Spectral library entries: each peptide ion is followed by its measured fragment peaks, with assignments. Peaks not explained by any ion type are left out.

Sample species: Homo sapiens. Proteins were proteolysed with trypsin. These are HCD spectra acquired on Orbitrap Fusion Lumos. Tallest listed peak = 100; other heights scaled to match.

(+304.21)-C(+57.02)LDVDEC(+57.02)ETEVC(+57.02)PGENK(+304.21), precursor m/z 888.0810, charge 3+
213.087/6%(int ET-H2O)  231.097/8%(int ET)  245.077/7%(int DE)  284.124/6%(int PGE)  290.080/10%(int EC(+57.02))
305.214/6%(cleaved tag)  424.744/40%(y5^2)  451.320/18%(y1)  465.245/10%(b1)  504.759/13%(y6^2)
565.363/27%(y2)  578.329/9%(b2)  693.356/39%(b3)  694.406/10%(y3)  751.427/22%(y4)
792.424/51%(b4)  848.480/100%(y5)  907.451/46%(b5)  991.486/6%(y6-NH3)  1008.509/45%(y6)
1036.494/70%(b6)  1107.578/8%(y7)  1196.524/18%(b7)  1325.567/21%(b8)  1408.604/6%(b9-H2O)
1426.615/7%(b9)  1537.646/6%(b10-H2O)  1555.656/19%(b10)  1654.723/9%(b11)
Estimated probability: 0.99

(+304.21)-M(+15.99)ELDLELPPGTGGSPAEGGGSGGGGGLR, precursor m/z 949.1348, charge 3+
175.119/5%(y1)  353.182/6%(int PPGT)  452.250/6%(b1)  564.773/6%(y14^2)  581.293/10%(b2)
694.377/7%(b3)  745.406/12%(b4-CH4SO)  774.385/5%(y10)  783.866/5%(y20-H2O^2)  792.871/14%(y20^2)
809.404/36%(b4)  831.407/26%(y11)  832.400/16%(y21-H2O^2)  841.398/81%(y21^2)  841.899/100%(y21^2 M+1)
858.489/6%(b5-CH4SO)  922.488/15%(b5)  960.449/9%(y12)  987.531/30%(b6-CH4SO)  1031.485/5%(y13)
1051.530/60%(b6)  1100.615/17%(b7-CH4SO)  1128.538/36%(y14)  1164.613/35%(b7)  1215.568/5%(y15)
1272.591/6%(y16)  1329.613/12%(y17)  1430.661/5%(y18)  1487.681/7%(y19)  1488.685/7%(y19 M+1)
1584.733/19%(y20)  1585.736/22%(y20 M+1)  1664.775/5%(y21-NH3)  1681.786/20%(y21)  1682.789/23%(y21 M+1)
Estimated probability: 0.99